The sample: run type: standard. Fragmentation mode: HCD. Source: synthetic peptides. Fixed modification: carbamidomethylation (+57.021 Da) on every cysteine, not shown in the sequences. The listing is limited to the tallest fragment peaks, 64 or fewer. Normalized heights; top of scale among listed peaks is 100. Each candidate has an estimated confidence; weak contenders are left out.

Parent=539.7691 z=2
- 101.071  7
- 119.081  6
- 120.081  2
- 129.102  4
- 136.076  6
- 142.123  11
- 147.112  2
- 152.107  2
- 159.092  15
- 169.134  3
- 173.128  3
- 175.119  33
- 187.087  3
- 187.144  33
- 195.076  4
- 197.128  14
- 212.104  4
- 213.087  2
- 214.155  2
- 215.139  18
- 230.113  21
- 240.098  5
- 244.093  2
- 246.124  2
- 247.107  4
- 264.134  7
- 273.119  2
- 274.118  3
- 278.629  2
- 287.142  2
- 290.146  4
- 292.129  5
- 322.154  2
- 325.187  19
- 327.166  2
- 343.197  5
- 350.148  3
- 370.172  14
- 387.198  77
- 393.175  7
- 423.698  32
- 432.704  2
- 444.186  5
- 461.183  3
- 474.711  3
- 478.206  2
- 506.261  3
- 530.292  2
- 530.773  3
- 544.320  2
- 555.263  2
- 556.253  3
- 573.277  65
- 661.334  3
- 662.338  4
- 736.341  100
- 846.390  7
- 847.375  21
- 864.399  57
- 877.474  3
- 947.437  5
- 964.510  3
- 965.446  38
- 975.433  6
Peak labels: [(175.119, "y1+"), (290.146, "y2+"), (387.198, "y3+"), (573.277, "y4+"), (287.142, "y4++"), (736.341, "y5+"), (864.399, "y6+"), (432.704, "y6++"), (965.446, "y7+"), (215.139, "b2+"), (343.197, "b3+"), (506.261, "b4+"), (273.119, "y2-NH3+"), (370.172, "y3-NH3+"), (555.263, "y4-H2O+"), (556.253, "y4-NH3+"), (278.629, "y4-NH3++"), (846.390, "y6-H2O+"), (847.375, "y6-NH3+"), (423.698, "y6-H2O++"), (947.437, "y7-H2O+"), (474.711, "y7-NH3++"), (197.128, "b2-H2O+"), (325.187, "b3-H2O+"), (187.144, "a2+"), (212.104, "internal-TQ-H2O"), (213.087, "internal-PD"), (230.113, "internal-TQ"), (264.134, "internal-QY-CO"), (292.129, "internal-QY"), (322.154, "internal-YW-CO"), (350.148, "internal-YW"), (393.175, "internal-TQY"), (478.206, "internal-QYW"), (101.071, "immonium Q"), (136.076, "immonium Y"), (159.092, "immonium W")]
Peptide matches:
- ITQYWPDR, near certain, 99%
Modifications: none
Formula: C50H71N13O14
Monoisotopic mass: 1077.5243 Da
Mass error: -0.6 ppm
Explained intensity: 87%
Bond coverage: 7 of 7
Neutral mass: 1077.524 Da